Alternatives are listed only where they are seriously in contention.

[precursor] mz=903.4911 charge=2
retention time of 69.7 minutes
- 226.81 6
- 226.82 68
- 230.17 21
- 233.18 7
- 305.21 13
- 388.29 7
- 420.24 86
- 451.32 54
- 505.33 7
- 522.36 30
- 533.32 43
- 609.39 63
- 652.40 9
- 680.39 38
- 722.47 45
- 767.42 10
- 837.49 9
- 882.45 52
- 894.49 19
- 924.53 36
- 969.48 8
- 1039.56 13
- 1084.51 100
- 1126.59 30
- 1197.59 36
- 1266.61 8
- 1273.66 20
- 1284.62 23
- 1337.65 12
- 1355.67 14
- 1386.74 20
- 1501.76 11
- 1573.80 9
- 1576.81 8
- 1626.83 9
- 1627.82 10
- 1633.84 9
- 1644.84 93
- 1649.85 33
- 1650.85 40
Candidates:
* (tmtpro)-DIFSDSDISAK(tmtpro) (confident, 99%)
Modified residues: a TMTpro tag on the N-terminus and a TMTpro tag on K11 | Elemental formula: C67[13C]14H130N14[15N]4O27 | Calculated mass: 1804.9704 Da | Precursor mass error: -1.5 ppm | Matched intensity: 71% | Backbone bonds with an ion: 10 of 10 | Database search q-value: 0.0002 | From protein: DNA-directed RNA polymerase subunit beta (rpoB, Q6MJ09) | Taxon: Bdellovibrio bacteriovorus | Order not fixed by the main ion series: none
Fragment assignments: b7 = 1084.51, b1 = 420.24, y3 = 609.39, y1 = 451.32, b5 = 882.45, y4 = 722.47, b2 = 533.32, b3 = 680.39, b8 = 1197.59, y6 = 924.53, y2 = 522.36, y8 = 1126.59, b9 = 1284.62, y10 = 1386.74, y9 = 1273.66, precursor-H2O^2 = 894.49, b10 = 1355.67, y7 = 1039.56, whole tag = 305.21, b10-H2O = 1337.65, b4 = 767.42, y5 = 837.49, a3 = 652.40, b9-H2O = 1266.61, b6 = 969.48, a2 = 505.33

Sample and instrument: Sampled organism(s): Bdellovibrio bacteriovorus HD100. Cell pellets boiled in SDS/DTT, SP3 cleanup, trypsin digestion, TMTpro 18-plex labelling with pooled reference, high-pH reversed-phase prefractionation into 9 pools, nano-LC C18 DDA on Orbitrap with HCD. The sample: strain: HD100 and K-12 MG1655; material: cell pellet; genotype: wild type; medium: Ca/HEPES buffer. Digest: trypsin. Run on Orbitrap Fusion Lumos.